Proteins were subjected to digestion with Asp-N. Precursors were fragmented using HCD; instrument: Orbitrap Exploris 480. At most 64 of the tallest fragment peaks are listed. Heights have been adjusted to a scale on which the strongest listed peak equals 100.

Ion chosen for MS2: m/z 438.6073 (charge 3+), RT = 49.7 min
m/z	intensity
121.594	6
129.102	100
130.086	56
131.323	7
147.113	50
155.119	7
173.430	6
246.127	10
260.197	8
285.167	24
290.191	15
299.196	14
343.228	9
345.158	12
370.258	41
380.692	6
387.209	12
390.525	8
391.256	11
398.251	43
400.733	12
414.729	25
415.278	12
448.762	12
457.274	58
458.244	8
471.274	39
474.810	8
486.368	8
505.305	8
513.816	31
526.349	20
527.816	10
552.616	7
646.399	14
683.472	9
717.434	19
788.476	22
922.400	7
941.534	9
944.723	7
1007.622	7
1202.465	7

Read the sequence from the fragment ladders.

The precursor's neutral mass is 1312.800 Da, given m/z 438.6073 and charge 3+.

Starting from water plus a proton (19.018), the y series reads from the C-terminus:
y1 147.113: +128.095 = K
y2 260.197: +113.084 = L/I
y4 486.368: +226.171 = possibly L/I + L/I
y5 646.399: +160.031 = C(+57.02)
y6 717.434: +71.035 = A
y7 788.476: +71.042 = A
From the final y ion to the full peptide (MH+): 525.33 = an unresolved gap

From a start of one proton (1.007), the b ions read from the N-terminal end:
b2 285.167: +284.160 = a gap that could be Q + R
b3 398.251: +113.084 = L/I
b4 526.349: +128.098 = K
b? 941.534: +415.185 = an unresolved gap
Remainder from the last b ion to MH+ minus water: 354.26 = an unresolved gap

Joining the ladders at b 941.534 and y 486.368: 113.09 = L/I
Joining the ladders at b 941.534 and y 260.197: 113.08 = L/I

So far the sequence reads <gap 284.160>LKAAC[+57.0215]LLLK, with masses in place of the unread parts. L = Leu or Ile.

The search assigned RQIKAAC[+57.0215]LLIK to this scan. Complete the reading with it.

RQ weighs 284.160, for the gap of 284.160.
The whole peptide comes to 1312.801 Da, against 1312.800 measured.

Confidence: 99%
Fragment ions: 147.113 = y_1, 260.197 = y_2, 486.368 = y_4, 646.399 = y_5, 717.434 = y_6, 788.476 = y_7, 285.167 = b_2, 398.251 = b_3, 526.349 = b_4, 299.196 = b_5++, 414.729 = b_7++, 941.534 = b_8, 471.274 = b_8++, 527.816 = b_9++, 129.102 = y_1-H2O, 130.086 = y_1-NH3, 290.191 = b_5-H2O++, 370.258 = a_3, 345.158 = internal-AC[+57.0215]L, 387.209 = internal-C[+57.0215]LL, 458.244 = internal-AC[+57.0215]LL